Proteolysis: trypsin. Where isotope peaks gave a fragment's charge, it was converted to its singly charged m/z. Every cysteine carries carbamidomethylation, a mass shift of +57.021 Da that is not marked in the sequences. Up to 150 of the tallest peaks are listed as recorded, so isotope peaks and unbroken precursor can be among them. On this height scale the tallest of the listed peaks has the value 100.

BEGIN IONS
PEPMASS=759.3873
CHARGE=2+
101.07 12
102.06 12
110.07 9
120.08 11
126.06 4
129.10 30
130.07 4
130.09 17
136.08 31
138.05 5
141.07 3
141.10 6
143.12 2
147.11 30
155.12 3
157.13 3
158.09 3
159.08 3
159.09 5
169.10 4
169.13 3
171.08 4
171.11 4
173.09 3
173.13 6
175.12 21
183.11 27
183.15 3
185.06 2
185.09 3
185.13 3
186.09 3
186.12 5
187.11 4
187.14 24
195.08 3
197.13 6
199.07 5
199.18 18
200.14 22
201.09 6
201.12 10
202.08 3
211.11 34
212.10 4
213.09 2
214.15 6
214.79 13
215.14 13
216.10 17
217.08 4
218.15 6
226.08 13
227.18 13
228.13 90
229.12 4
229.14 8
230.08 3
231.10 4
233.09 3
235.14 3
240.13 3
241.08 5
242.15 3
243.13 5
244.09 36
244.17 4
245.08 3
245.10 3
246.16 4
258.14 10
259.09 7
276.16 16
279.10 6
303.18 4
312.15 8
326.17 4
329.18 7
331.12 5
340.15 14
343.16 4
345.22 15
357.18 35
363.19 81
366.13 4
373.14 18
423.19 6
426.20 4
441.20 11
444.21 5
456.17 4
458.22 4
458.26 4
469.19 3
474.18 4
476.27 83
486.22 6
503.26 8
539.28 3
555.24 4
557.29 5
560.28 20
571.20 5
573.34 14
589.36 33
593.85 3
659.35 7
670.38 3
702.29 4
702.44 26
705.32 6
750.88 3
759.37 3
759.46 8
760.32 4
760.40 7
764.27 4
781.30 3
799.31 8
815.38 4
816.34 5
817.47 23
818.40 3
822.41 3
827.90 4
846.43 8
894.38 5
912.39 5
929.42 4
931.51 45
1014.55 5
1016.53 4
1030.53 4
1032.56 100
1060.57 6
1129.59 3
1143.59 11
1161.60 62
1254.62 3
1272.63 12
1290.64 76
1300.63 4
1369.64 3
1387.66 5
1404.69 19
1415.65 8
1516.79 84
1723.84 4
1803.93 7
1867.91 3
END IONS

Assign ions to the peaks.
147.11 y1 +K; 276.16 y2 +E; 363.19 y3 +S; 476.27 y4 +L; 589.36 y5 +I; 702.44 y6 +L; 817.47 y7 +D; 931.51 y8 +N; 1032.56 y9 +T; 1161.60 y10 +E; 1290.64 y11 +E; 1404.69 y12 +N; 228.13 b2 +IN; 357.18 b3 +E; 486.22 b4 +E; 816.34 b7 +TND; 929.42 b8 +L; 129.10 y1-H2O; 130.09 y1-NH3; 258.14 y2-H2O; 458.26 y4-H2O; 1014.55 y9-H2O; 1143.59 y10-H2O; 1272.63 y11-H2O; 1387.66 y12-NH3; 211.11 b2-NH3; 340.15 b3-NH3; 469.19 b4-NH3; 799.31 b7-NH3; 912.39 b8-NH3; 200.14 a2; 329.18 a3; 458.22 a4; 750.88 prec-NH3 2+; 173.13 int LS-CO; 183.11 int LS-H2O; 199.07 int SE-H2O; 199.18 int LI-CO; 201.12 int LS; 202.08 int ND-CO; 213.09 int ET-H2O; 216.10 int TN; 217.08 int SE; 226.08 int NE-H2O; 227.18 int LI; 229.12 int DL; 230.08 int ND; 231.10 int ET; 241.08 int EE-H2O; 244.09 int NE; 259.09 int EE; 331.12 int TND; 343.16 int NDL; 373.14 int NEE; 444.21 int TNDL; 474.18 int NEET; 102.06 immonium E; 229.14 b2 isotope; 245.10 int NE isotope

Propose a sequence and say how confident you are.
INEETNDLILSEK (confident, 99%)

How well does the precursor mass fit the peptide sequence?
The m/z should be 759.3883 in theory, so the error is -1.3 ppm.

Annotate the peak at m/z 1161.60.
The identity of the m/z 1161.60 peak is y10: the last 10 residues (ETNDLILSEK), charge 1+.

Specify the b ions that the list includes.
b2, b3, b4, b7 and b8.

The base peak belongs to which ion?
m/z 1032.56 is due to y9, that is, the last 9 residues (TNDLILSEK), charge 1+.